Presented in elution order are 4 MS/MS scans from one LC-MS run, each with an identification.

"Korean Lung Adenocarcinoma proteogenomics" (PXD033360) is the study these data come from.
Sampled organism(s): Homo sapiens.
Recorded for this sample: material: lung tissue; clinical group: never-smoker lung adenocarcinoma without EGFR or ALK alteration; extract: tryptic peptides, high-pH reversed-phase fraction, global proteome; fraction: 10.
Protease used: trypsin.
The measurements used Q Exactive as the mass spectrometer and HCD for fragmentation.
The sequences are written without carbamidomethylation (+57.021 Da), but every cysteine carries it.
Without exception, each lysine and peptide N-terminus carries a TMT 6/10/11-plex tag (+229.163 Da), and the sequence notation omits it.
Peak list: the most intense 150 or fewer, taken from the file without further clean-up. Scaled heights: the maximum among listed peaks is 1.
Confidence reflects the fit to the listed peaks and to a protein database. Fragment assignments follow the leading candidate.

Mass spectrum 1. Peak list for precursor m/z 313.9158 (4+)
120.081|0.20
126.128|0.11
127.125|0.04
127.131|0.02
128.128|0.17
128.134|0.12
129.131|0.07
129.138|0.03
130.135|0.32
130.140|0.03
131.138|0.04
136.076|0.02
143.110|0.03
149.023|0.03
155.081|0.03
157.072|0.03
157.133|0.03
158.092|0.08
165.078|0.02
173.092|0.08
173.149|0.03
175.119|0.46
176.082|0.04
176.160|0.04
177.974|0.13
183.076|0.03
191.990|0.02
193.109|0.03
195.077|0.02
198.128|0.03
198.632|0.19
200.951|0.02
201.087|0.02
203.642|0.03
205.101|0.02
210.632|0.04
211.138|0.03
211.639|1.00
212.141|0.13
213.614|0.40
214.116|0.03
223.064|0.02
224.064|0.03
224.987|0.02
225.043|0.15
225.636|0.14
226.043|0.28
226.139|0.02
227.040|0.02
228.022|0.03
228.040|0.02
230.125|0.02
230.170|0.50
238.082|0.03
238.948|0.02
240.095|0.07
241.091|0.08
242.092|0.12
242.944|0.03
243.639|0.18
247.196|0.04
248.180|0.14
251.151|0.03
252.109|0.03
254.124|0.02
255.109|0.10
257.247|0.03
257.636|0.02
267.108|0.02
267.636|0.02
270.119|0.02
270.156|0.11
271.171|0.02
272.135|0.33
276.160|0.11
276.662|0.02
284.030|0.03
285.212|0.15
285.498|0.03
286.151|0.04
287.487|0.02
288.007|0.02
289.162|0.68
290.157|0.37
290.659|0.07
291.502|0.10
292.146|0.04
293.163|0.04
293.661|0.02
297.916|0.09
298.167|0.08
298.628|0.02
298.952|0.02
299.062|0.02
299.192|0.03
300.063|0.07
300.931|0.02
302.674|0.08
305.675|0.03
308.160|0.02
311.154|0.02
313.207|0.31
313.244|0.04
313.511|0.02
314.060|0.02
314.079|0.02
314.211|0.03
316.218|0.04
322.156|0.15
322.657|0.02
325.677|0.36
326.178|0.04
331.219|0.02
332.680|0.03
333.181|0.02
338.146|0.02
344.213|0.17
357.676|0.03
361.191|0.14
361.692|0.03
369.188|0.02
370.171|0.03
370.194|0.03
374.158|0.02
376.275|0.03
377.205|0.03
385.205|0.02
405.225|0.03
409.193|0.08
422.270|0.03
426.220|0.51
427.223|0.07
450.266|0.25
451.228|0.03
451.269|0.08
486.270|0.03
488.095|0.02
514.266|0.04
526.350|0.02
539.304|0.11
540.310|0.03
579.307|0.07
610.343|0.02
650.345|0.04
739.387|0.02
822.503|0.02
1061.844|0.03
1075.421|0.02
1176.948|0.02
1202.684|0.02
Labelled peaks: 175.119 = y1, 289.162 = y2, 426.220 = y3, 213.614 = y3^2, 539.304 = y4, 270.156 = y4^2, 610.343 = y5, 305.675 = y5^2, 739.387 = y6, 370.194 = y6^2, 377.205 = b1, 514.266 = b2, 257.636 = b2^2, 322.156 = b3^2, 357.676 = b4^2, 158.092 = y1-NH3, 272.135 = y2-NH3, 409.193 = y3-NH3, 205.101 = y3-NH3^2, 361.191 = y6-H2O^2, 450.266 = b2-CH4SO, 579.307 = b3-CH4SO, 650.345 = b4-CH4SO, 486.270 = a2, 297.916 = parent-CH4SO^4, 338.146 = int. HEA, 451.228 = int. HEAL, 230.170 = cleaved tag, 126.128 = reporter, 127.125 = reporter, 127.131 = reporter, 128.128 = reporter, 128.134 = reporter, 129.131 = reporter, 129.138 = reporter, 130.135 = reporter, 130.140 = reporter, 131.138 = reporter, 214.116 = y3^2 M+1, 298.167 = parent-CH4SO^4 M+1, 322.657 = b3^2 M+1, 361.692 = y6-H2O^2 M+1, 427.223 = y3 M+1, 451.269 = b2-CH4SO M+1, 540.310 = y4 M+1
Call: M(+15.99)HEALHNR
Chance of being right: 99%
Other possibilities: none
Precursor error: -0.3 ppm
Species: Homo sapiens
Specificity: one end was not made by the enzyme
Stretches of unproven order: none

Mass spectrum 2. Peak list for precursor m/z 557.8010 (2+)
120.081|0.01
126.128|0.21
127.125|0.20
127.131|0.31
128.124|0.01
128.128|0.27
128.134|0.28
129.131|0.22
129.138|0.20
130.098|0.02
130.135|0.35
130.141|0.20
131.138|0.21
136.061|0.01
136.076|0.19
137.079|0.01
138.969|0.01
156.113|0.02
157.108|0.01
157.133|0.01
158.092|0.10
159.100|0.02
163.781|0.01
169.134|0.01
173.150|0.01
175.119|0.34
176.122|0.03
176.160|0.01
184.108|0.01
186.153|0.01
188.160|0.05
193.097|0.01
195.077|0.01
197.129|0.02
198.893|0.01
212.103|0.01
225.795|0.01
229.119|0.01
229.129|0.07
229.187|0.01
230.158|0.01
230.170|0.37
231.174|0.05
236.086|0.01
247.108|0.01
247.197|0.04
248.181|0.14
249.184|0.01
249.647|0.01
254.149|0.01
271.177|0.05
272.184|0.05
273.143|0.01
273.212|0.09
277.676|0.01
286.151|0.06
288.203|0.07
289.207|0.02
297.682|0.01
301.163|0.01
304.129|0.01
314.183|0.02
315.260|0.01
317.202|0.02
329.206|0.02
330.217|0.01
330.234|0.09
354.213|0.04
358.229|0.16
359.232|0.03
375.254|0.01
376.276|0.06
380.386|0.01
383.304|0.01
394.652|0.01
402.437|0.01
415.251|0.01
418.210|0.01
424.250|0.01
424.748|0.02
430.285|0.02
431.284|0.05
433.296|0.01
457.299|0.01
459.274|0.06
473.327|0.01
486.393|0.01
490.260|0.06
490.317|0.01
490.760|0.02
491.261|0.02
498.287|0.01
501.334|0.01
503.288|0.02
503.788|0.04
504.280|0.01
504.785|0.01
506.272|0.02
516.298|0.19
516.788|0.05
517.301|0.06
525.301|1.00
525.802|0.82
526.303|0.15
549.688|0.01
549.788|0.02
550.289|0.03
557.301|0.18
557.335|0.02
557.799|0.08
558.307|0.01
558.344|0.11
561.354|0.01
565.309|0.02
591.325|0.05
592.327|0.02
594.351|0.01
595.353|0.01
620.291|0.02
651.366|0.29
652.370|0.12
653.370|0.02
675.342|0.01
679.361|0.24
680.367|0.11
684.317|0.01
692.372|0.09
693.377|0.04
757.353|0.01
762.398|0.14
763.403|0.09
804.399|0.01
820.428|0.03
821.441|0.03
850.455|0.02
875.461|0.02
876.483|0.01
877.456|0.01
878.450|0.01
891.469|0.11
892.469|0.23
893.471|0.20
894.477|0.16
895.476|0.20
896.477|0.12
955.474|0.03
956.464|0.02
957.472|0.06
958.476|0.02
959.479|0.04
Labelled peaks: 175.119 = y1, 288.203 = y2, 358.229 = b1, 459.274 = b2, 516.298 = b3, 679.361 = b4, 157.108 = y1-H2O, 158.092 = y1-NH3, 271.177 = y2-NH3, 418.210 = y3-NH3, 591.325 = y5-CH4SO, 692.372 = y6-CH4SO, 498.287 = b3-H2O, 762.398 = b5-CH4SO, 330.234 = a1, 431.284 = a2, 651.366 = a4, 525.301 = parent-CH4SO^2, 557.301 = parent^2, 136.076 = Imm-Y, 230.170 = cleaved tag, 126.128 = reporter, 127.125 = reporter, 127.131 = reporter, 128.124 = reporter, 128.128 = reporter, 128.134 = reporter, 129.131 = reporter, 129.138 = reporter, 130.135 = reporter, 130.141 = reporter, 131.138 = reporter, 137.079 = Imm-Y M+1, 176.122 = y1 M+1, 231.174 = cleaved tag M+1, 289.207 = y2 M+1, 359.232 = b1 M+1, 517.301 = b3 M+1, 525.802 = parent-CH4SO^2 M+1, 526.303 = parent-CH4SO^2 M+2, 557.799 = parent^2 M+1, 592.327 = y5-CH4SO M+1, 652.370 = a4 M+1, 653.370 = a4 M+2, 680.367 = b4 M+1, 693.377 = y6-CH4SO M+1, 763.403 = b5-CH4SO M+1
Call: QTGYM(+15.99)LR as its M+1 isotope
Chance of being right: 99%
Other possibilities: none
Stretches of unproven order: none

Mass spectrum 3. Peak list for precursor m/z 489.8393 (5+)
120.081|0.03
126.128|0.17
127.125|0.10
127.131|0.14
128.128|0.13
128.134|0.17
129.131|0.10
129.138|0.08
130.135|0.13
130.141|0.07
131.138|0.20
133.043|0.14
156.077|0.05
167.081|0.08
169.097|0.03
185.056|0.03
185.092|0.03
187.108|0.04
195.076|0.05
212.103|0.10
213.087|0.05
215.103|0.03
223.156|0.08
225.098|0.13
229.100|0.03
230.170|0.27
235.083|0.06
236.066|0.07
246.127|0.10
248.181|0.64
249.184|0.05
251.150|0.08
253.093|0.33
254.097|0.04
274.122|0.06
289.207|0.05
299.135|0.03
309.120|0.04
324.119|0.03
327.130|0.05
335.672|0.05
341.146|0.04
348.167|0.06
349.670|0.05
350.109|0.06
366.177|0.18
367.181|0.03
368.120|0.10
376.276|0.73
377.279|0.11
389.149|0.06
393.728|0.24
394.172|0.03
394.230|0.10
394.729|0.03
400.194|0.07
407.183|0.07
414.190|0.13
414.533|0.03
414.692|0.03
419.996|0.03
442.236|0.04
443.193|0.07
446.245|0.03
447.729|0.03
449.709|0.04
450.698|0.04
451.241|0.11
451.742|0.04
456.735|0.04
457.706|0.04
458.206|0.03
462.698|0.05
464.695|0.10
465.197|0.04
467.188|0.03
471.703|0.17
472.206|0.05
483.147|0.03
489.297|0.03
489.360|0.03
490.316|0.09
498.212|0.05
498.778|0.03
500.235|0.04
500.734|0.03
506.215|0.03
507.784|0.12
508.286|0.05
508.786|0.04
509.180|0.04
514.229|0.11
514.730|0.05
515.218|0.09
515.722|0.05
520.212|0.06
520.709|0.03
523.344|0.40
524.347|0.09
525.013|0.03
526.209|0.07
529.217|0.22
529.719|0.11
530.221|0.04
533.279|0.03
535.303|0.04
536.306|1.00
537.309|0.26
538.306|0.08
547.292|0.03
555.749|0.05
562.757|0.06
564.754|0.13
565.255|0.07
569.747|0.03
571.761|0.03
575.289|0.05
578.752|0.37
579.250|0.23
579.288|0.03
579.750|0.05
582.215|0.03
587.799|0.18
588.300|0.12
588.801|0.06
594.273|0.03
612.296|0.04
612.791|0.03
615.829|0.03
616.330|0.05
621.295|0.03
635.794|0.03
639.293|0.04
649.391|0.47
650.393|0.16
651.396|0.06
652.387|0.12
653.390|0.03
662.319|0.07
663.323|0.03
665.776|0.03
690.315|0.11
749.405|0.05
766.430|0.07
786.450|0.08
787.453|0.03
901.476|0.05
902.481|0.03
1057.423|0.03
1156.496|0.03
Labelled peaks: 376.276 = y1, 536.306 = y2, 649.391 = y3, 786.450 = y4, 393.728 = y4^2, 901.476 = y5, 451.241 = y5^2, 507.784 = y6^2, 587.799 = y7^2, 449.709 = b6^2, 514.229 = b7^2, 1156.496 = b8, 578.752 = b8^2, 442.236 = y5-H2O^2, 498.778 = y6-H2O^2, 579.288 = y7-NH3^2, 569.747 = b8-H2O^2, 366.177 = int. LDH, 368.120 = int. DDH, 389.149 = int. CLD, 483.147 = int. DDHD, 526.209 = int. CLDH, 133.043 = Imm-C(cam), 230.170 = cleaved tag, 126.128 = reporter, 127.125 = reporter, 127.131 = reporter, 128.128 = reporter, 128.134 = reporter, 129.131 = reporter, 129.138 = reporter, 130.135 = reporter, 130.141 = reporter, 131.138 = reporter, 367.181 = int. LDH M+1, 377.279 = y1 M+1, 394.230 = y4^2 M+1, 394.729 = y4^2 M+2, 451.742 = y5^2 M+1, 508.286 = y6^2 M+1, 508.786 = y6^2 M+2, 514.730 = b7^2 M+1, 537.309 = y2 M+1, 579.250 = b8^2 M+1, 579.750 = b8^2 M+2, 588.300 = y7^2 M+1, 588.801 = y7^2 M+2, 650.393 = y3 M+1, 651.396 = y3 M+2, 787.453 = y4 M+1, 902.481 = y5 M+1
Call: VDDHDSEEICLDHLCK as its M+2 isotope
Chance of being right: 99%
Other possibilities: none
Species: Homo sapiens
Stretches of unproven order: V1-S6

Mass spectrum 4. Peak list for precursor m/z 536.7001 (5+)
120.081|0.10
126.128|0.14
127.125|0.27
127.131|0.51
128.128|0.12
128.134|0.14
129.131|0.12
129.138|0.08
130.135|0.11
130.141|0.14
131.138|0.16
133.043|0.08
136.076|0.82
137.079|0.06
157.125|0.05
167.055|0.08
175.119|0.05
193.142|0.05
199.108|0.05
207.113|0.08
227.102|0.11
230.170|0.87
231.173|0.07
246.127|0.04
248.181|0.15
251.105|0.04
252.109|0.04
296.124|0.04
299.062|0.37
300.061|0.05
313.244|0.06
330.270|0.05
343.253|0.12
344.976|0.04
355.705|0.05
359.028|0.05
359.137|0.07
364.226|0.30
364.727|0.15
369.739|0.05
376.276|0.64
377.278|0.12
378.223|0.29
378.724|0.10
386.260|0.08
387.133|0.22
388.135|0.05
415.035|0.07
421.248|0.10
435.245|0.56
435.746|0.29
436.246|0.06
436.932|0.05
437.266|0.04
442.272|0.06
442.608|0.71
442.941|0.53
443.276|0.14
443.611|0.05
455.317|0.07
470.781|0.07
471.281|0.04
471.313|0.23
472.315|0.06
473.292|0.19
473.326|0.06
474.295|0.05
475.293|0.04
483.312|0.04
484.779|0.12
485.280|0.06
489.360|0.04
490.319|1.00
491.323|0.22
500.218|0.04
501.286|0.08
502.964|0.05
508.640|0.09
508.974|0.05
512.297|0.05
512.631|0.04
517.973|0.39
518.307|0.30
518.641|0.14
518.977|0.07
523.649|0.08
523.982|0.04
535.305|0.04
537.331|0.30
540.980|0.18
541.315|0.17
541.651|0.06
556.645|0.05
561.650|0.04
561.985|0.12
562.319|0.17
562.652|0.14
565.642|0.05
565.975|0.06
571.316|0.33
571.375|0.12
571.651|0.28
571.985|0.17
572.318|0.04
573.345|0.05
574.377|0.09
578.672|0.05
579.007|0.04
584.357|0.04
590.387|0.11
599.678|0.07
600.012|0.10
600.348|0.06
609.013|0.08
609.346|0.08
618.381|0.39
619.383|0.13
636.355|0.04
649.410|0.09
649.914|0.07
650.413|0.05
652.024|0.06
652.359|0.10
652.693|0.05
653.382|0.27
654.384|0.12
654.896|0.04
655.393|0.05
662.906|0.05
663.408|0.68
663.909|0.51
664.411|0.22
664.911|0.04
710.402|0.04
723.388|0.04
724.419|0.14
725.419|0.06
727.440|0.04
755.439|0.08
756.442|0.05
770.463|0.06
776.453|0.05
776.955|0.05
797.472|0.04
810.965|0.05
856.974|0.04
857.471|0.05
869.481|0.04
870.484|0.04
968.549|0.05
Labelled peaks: 376.276 = y1, 490.319 = y2, 653.382 = y3, 724.419 = y4, 343.253 = b1, 471.313 = b2, 618.381 = b3, 755.439 = b4, 378.223 = b4^2, 869.481 = b5, 435.245 = b5^2, 968.549 = b6, 484.779 = b6^2, 663.408 = b7^2, 442.608 = b7^3, 776.453 = b9^2, 517.973 = b9^3, 571.316 = b10^3, 609.013 = b11^3, 652.024 = b12^3, 473.292 = y2-NH3, 636.355 = y3-NH3, 654.896 = b7-NH3^2, 590.387 = a3, 727.440 = a4, 199.108 = int. PE-CO, 227.102 = int. PE, 252.109 = int. HN, 387.133 = int. PEC, 455.317 = int. KP, 500.218 = int. PECL, 571.375 = int. NVK, 584.357 = int. KPE, 120.081 = Imm-F, 133.043 = Imm-C(cam), 136.076 = Imm-Y, 230.170 = cleaved tag, 126.128 = reporter, 127.125 = reporter, 127.131 = reporter, 128.128 = reporter, 128.134 = reporter, 129.131 = reporter, 129.138 = reporter, 130.135 = reporter, 130.141 = reporter, 131.138 = reporter, 137.079 = Imm-Y M+1, 231.173 = cleaved tag M+1, 377.278 = y1 M+1, 378.724 = b4^2 M+1, 388.135 = int. PEC M+1, 435.746 = b5^2 M+1, 436.246 = b5^2 M+2, 442.941 = b7^3 M+1, 443.276 = b7^3 M+2, 443.611 = b7^3 M+3, 472.315 = b2 M+1, 474.295 = y2-NH3 M+1, 485.280 = b6^2 M+1, 491.323 = y2 M+1, 518.307 = b9^3 M+1, 518.641 = b9^3 M+2, 518.977 = b9^3 M+3, 571.651 = b10^3 M+1, 571.985 = b10^3 M+2, 572.318 = b10^3 M+3, 609.346 = b11^3 M+1, 619.383 = b3 M+1, 652.359 = b12^3 M+1, 652.693 = b12^3 M+2, 654.384 = y3 M+1, 655.393 = b7-NH3^2 M+1, 663.909 = b7^2 M+1, 664.411 = b7^2 M+2, 664.911 = b7^2 M+3, 725.419 = y4 M+1, 756.442 = b4 M+1, 776.955 = b9^2 M+1, 870.484 = b5 M+1
Call: LQFHNVKPECLEAYNK as its M+2 isotope
Chance of being right: 99%
Other possibilities: none
Species: Homo sapiens
Stretches of unproven order: P8-E9